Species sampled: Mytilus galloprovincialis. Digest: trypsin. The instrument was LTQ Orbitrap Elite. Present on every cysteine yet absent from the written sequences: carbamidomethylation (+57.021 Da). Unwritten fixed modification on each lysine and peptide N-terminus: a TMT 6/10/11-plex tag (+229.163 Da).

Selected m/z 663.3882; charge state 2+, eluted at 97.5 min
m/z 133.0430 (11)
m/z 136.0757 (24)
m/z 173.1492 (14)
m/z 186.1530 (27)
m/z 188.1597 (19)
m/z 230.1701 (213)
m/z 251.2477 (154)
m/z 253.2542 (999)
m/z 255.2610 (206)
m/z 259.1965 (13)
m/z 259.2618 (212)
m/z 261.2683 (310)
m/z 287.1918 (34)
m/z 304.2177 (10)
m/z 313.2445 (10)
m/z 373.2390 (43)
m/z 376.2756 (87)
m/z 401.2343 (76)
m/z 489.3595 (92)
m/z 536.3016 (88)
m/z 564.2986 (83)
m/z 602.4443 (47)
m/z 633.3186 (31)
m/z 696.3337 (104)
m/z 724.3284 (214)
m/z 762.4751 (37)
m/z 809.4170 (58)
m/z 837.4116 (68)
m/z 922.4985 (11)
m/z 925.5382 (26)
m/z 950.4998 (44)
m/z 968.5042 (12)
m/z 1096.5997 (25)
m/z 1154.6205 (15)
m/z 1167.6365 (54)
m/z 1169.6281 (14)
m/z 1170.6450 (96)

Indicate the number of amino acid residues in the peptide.
7 residues in total.

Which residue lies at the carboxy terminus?
K, lysine.

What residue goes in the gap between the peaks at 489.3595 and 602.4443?
The distance between the peaks is 113.0848, which fits the residue mass of leucine or isoleucine (L/I), 113.0841.

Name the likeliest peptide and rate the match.
* GNYCILK (0.99)

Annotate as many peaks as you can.
| m/z | ion |
|---|---|
| 133.0430 | imm C(cam) |
| 136.0757 | imm Y |
| 230.1701 | intact tag |
| 259.1965 | a1 |
| 287.1918 | b1 |
| 373.2390 | a2 |
| 376.2756 | y1 |
| 401.2343 | b2 |
| 489.3595 | y2 |
| 536.3016 | a3 |
| 564.2986 | b3 |
| 602.4443 | y3 |
| 696.3337 | a4 |
| 724.3284 | b4 |
| 762.4751 | y4 |
| 809.4170 | a5 |
| 837.4116 | b5 |
| 922.4985 | a6 |
| 925.5382 | y5 |
| 950.4998 | b6 |